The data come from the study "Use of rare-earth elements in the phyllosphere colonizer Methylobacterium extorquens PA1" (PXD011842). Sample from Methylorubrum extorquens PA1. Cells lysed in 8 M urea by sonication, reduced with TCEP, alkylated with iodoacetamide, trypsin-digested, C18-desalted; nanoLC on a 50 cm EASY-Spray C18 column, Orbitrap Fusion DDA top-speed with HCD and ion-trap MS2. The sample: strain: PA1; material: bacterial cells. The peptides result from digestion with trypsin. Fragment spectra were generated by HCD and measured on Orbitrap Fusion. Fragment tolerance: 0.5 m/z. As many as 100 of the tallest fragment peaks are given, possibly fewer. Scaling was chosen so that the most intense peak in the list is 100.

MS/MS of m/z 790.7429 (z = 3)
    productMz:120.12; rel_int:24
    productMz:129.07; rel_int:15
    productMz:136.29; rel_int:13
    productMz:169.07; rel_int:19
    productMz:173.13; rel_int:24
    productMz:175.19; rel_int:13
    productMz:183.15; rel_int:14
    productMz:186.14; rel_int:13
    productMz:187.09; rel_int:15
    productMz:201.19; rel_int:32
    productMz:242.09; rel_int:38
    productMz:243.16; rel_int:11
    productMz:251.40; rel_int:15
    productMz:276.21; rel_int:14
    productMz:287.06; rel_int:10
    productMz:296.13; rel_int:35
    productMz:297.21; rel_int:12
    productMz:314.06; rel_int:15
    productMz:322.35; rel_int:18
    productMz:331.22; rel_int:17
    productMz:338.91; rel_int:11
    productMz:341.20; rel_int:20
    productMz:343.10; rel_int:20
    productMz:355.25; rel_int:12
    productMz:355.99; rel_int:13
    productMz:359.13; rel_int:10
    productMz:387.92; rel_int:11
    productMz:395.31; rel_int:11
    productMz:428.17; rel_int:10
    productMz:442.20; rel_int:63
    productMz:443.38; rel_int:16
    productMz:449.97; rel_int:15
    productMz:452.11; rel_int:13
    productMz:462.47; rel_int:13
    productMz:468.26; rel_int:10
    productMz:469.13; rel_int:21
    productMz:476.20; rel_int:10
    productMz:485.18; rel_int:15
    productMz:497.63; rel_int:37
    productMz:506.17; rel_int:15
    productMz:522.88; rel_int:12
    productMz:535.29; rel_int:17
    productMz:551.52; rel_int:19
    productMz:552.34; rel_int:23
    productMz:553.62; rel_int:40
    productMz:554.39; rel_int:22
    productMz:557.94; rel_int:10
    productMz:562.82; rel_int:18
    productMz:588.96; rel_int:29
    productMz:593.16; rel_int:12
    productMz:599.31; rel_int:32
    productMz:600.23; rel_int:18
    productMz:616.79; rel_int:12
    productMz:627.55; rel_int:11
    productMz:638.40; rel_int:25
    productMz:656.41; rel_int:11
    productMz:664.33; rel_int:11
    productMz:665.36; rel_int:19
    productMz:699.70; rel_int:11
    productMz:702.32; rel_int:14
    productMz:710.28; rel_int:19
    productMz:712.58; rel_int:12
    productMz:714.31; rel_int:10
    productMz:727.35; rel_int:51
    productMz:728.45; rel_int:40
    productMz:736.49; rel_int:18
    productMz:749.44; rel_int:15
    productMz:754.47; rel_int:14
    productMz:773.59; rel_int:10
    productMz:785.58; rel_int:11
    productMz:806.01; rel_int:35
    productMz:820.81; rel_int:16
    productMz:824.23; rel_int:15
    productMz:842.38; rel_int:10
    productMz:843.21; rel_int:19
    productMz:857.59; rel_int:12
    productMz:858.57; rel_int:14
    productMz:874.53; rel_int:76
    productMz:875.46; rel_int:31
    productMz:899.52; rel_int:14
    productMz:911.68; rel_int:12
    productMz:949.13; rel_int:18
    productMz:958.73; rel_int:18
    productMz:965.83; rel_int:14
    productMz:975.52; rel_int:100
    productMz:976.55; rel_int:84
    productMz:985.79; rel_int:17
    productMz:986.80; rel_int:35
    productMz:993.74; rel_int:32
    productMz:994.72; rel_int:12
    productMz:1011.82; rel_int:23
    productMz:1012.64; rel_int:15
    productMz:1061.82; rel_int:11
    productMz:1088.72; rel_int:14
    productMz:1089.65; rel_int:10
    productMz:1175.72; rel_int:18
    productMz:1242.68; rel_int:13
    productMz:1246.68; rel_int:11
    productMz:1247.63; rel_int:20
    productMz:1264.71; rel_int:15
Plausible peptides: {"VTIQPENQTLASITFQNYFR": 0.99}
Precursor error: +2.2 ppm
Matched intensity: 30%
Bonds covered: 12 of 19
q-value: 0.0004
Measured neutral mass: 2369.207 Da
Labelled peaks:
  120.12 Imm-F
  136.29 Imm-Y
  173.13 a2
  175.19 y1
  183.15 b2-18
  201.19 b2
  322.35 y2
  442.20 b4
  443.38 b4+i
  468.26 y3-17
  485.18 y3
  562.82 b10^2
  599.31 y4
  727.35 y5
  874.53 y6
  875.46 y6+i
  975.52 y7
  1088.72 y8
  1089.65 y8+i
  1175.72 y9
  1246.68 y10